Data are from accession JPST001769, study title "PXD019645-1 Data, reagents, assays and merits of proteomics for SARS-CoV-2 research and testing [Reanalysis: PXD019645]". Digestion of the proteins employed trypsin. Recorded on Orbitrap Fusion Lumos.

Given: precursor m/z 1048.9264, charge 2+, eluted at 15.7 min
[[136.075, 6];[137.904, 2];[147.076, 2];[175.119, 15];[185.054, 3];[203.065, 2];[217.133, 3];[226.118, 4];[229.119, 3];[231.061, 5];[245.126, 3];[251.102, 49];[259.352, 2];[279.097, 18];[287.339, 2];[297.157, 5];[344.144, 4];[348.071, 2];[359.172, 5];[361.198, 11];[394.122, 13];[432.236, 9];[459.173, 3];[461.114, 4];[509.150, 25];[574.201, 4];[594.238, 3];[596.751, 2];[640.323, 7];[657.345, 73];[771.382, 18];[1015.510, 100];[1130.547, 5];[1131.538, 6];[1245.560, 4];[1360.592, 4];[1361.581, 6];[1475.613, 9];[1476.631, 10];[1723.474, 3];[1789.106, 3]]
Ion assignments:
175.119 y1
361.198 y2
432.236 y3
657.345 y5
771.382 y6
1015.510 y8
1245.560 y10
1360.592 y11
1475.613 y12
279.097 b2
394.122 b3
509.150 b4
640.323 y5-NH3
251.102 a2
203.065 int DD-CO
217.133 int PF-CO
226.118 int PQ
229.119 int DI
231.061 int DD
245.126 int PF
297.157 int PQA
344.144 int DDI
359.172 int PFN
459.173 int DDID
461.114 int DDDD
136.075 immonium Y
Sequence: DYDDIDDDDPFNPQAWR
Probability: 99%
Modified residues: none
Share of listed intensity explained: 88%
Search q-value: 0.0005
Precursor neutral mass: 2095.838 Da
Stretches of unproven order: D1-Y2, P10-F11, P13-Q14